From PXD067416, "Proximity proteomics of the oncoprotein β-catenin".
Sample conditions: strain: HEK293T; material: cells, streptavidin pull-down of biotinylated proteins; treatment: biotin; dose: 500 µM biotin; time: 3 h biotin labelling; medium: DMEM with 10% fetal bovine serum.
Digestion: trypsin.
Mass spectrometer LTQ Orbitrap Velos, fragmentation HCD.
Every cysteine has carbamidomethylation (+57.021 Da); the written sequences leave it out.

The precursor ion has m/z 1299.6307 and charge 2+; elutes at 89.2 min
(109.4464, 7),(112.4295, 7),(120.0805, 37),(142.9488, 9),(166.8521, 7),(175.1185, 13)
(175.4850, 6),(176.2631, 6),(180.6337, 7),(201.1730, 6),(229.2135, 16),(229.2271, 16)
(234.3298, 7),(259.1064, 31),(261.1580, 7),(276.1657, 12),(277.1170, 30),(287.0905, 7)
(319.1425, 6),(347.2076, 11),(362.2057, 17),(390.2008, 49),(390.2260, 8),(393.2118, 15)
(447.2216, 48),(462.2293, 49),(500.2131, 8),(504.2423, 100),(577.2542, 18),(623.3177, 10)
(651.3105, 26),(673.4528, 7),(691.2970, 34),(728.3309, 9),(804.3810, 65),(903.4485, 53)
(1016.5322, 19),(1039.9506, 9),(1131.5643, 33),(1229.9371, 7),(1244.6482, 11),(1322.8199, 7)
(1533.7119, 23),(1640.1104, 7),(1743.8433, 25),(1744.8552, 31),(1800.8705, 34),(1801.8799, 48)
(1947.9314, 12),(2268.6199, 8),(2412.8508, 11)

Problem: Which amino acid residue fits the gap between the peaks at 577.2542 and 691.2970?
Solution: The residue mass of asparagine (N) is 114.0429, which matches the gap of 114.0428.

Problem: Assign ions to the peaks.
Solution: 175.1185: y1 | 276.1657: y2 | 462.2293: y4 | 577.2542: y5 | 691.2970: y6 | 804.3810: y7 | 903.4485: y8 | 1016.5322: y9 | 1131.5643: y10 | 1244.6482: y11 | 1533.7119: y13 | 1743.8433: y15 | 1800.8705: y16 | 1947.9314: y17 | 277.1170: b2 | 390.2008: b3 | 447.2216: b4 | 504.2423: b5 | 651.3105: b6 | 259.1064: b2-18 | 362.2057: a3 | 623.3177: a6 | 261.1580: int(FL) | 500.2131: int(PICE) | 120.0805: immonium F | 1744.8552: y15 isotope | 1801.8799: y16 isotope

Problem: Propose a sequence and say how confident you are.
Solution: [+42.0106]-SFLGGFFGPICEIDIVLNDGETR - 99%

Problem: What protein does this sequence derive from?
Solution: Vacuolar protein sorting-associated protein 26A (VPS26A, O75436), residues 2 to 24.

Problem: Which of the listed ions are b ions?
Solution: b2, b3, b4, b5 and b6.

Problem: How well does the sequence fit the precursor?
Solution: Expected m/z 1299.6309; deviation -0.1 ppm.